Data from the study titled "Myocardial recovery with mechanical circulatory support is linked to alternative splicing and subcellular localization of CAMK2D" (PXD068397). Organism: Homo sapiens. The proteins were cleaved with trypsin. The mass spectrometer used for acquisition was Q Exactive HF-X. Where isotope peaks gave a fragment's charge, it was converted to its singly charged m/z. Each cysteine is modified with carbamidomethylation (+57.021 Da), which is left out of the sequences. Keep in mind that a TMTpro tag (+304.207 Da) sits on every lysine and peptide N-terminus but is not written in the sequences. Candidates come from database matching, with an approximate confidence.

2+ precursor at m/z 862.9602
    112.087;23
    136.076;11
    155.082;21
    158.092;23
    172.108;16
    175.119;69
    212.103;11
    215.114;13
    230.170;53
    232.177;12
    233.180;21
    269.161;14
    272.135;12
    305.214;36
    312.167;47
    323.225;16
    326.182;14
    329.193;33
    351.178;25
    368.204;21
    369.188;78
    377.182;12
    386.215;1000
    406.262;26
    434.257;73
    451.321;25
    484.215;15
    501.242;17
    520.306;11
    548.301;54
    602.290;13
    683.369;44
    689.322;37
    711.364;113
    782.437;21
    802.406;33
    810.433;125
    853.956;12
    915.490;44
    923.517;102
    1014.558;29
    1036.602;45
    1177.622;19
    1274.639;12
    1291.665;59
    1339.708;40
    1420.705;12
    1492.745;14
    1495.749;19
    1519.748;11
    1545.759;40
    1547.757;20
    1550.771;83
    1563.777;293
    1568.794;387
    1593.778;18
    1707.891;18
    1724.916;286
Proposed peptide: ENYVLLSTDGPGR
Confidence: confident, 99%
Modified residues: only the fixed ones | Molecular formula: C69[13C]7H122N18[15N]2O25 | Share of listed intensity explained: 70% | Cleavages seen: 11 of 12 | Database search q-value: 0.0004 | Protein's organism: Homo sapiens | Observed mass: 1723.906 Da | Residues the ladder does not order: P11-G12
Fragment matches: Imm-R-NH3 at 112.087, Imm-Y at 136.076, GP internal at 155.082, y1-NH3 at 158.092, y1 at 175.119, GPG internal at 212.103, y2-NH3 at 215.114, tag ion at 305.214, y3-NH3 at 312.167, y3 at 329.193, y4-H2O at 368.204, y4-NH3 at 369.188, NYV internal at 377.182, y4 at 386.215, a1 at 406.262, b1 at 434.257, y5-NH3 at 484.215, y5 at 501.242, a2 at 520.306, b2 at 548.301, y6 at 602.290, a3 at 683.369, y7 at 689.322, b3 at 711.364, a4 at 782.437, y8 at 802.406, b4 at 810.433, precursor-H2O(2+) at 853.956, y9 at 915.490, b5 at 923.517, y10 at 1014.558, b6 at 1036.602, y11 at 1177.622, y12-NH3 at 1274.639, y12 at 1291.665, b9 at 1339.708, precursor at 1724.916